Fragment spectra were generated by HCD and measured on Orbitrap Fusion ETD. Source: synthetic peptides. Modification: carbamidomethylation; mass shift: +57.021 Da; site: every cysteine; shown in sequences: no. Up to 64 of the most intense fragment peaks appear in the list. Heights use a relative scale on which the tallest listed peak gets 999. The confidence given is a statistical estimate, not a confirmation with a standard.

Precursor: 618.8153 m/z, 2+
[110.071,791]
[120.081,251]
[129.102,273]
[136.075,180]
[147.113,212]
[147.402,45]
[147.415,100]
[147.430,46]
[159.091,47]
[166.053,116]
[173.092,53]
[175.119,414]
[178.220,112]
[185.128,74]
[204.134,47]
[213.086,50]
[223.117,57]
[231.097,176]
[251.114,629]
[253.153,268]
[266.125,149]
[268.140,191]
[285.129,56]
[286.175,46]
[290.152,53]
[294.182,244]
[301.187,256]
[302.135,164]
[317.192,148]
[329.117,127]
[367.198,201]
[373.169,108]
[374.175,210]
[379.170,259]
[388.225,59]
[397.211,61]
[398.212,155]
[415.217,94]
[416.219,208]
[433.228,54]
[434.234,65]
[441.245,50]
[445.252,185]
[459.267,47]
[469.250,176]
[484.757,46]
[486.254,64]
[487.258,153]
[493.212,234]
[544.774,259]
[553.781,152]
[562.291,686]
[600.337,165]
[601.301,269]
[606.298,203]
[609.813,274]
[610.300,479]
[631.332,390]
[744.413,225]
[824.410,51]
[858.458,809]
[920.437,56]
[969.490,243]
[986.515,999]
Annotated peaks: 110.071 -> H immonium; 159.091 -> W immonium; 175.119 -> y1; 223.117 -> a2; 251.114 -> b2; 266.125 -> int HQ; 317.192 -> y3; 379.170 -> b3; 445.252 -> y4; 493.212 -> b4; 553.781 -> y9-NH3 2+; 562.291 -> y9 2+; 606.298 -> b5; 609.813 -> precursor-H2O 2+; 610.300 -> precursor-NH3 2+; 631.332 -> y5; 744.413 -> y6; 858.458 -> y7; 920.437 -> b7; 969.490 -> y8-NH3; 986.515 -> y8
Sequence: [Acetyl]-AHQNLWQAAR
Chance of being right: 85%
Modified residues: acetylation on the N-terminus
Molecular formula: C54H81N19O15
Calculated mass: 1235.6160 Da
Share of listed intensity explained: 57%
Observed mass: 1235.616 Da
Stretches of unproven order: none